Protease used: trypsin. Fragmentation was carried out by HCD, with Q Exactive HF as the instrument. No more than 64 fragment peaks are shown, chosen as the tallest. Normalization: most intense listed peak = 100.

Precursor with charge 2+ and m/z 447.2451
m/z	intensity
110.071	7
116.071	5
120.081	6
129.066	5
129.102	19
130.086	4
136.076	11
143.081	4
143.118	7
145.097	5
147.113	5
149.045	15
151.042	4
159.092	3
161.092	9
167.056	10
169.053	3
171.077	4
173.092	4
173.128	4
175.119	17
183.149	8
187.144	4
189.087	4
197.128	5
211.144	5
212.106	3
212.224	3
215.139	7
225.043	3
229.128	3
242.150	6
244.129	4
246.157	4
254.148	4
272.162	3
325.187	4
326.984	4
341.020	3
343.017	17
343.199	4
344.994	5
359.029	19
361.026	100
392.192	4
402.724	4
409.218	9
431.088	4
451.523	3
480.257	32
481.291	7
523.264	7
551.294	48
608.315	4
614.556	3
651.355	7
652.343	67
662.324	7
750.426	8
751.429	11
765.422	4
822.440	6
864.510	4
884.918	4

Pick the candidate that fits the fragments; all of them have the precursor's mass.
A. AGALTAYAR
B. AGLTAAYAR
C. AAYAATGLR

Choice B, AGLTAAYAR. Per candidate, the matched b and y ions number 7 for A, 11 for B and 3 for C.

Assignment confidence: very high, 99%
Ions assigned: 652.343: y6+ | 551.294: y5+ | 480.257: y4+ | 175.119: y1+ | 136.076: immonium Y | 409.218: y3+ | 242.150: b3+ | 822.440: y8+ | 129.066: b2+ | 765.422: y7+ | 254.148: int. GLT-H2O | 392.192: y3-NH3+ | 325.187: b4-H2O+ | 244.129: int. TAA | 402.724: y8-H2O++ | 343.199: b4+ | 246.157: y2+ | 229.128: y2-NH3+ | 272.162: int. GLT